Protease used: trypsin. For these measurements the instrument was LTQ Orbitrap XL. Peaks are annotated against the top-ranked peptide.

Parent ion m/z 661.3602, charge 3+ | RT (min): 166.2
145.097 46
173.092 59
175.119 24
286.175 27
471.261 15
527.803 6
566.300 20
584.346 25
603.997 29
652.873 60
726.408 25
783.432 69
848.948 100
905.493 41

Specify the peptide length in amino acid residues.
A total of 17 residues.

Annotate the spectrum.
y1 (175.119), y8++ (471.261), y9++ (527.803), y10++ (584.346), y11++ (652.873), y12++ (726.408), y13++ (783.432), y14++ (848.948), y14+++ (566.300), y15++ (905.493), y15+++ (603.997), b2 (173.092), b3 (286.175), a2 (145.097)

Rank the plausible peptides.
* TAIMNFHLLPGDRLVER: 99%